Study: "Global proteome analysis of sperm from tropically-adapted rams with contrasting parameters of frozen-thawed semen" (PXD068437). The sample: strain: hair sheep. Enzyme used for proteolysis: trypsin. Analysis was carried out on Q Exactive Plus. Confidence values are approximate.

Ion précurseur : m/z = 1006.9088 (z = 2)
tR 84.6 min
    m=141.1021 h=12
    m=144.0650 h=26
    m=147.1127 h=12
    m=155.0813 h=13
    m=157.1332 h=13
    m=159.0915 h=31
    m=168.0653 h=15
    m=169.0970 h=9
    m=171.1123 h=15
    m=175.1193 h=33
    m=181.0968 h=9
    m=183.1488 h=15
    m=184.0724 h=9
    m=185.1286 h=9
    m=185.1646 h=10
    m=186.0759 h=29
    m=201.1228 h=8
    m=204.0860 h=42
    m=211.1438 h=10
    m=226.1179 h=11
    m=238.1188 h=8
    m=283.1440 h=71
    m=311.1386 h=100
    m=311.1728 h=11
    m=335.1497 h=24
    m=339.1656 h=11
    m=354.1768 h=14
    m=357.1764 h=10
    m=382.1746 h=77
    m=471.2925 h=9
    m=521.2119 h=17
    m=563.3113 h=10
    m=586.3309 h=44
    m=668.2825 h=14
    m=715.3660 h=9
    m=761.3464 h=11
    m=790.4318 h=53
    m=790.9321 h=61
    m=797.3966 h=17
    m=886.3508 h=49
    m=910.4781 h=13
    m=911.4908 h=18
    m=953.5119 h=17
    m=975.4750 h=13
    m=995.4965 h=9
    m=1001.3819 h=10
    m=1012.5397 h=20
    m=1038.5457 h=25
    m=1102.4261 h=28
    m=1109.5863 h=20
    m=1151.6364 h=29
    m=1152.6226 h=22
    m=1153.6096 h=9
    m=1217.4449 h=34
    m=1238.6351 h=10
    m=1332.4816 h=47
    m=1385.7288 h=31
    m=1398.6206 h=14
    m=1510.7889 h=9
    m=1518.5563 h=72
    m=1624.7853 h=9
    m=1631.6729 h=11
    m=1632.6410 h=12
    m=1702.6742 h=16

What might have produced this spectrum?
#1 FYAIWDDTDSMFGEC[Carbamidomethyl]R 99%

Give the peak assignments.
175.1193 (y1) | 335.1497 (y2) | 521.2119 (y4) | 668.2825 (y5) | 886.3508 (y7) | 1001.3819 (y8) | 1102.4261 (y9) | 1217.4449 (y10) | 1332.4816 (y11) | 1518.5563 (y12) | 1702.6742 (y14) | 311.1386 (b2) | 382.1746 (b3) | 283.1440 (a2) | 354.1768 (a3) | 157.1332 (internal AI-CO) | 185.1286 (internal AI) | 159.0915 (W immonium)

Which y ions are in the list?
y1, y2, y4, y5, y7, y8, y9, y10, y11, y12 and y14.

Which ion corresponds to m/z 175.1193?
m/z 175.1193 is labelled y1, which refers to the last residue (R), charge 1+.

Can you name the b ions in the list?
b2 and b3.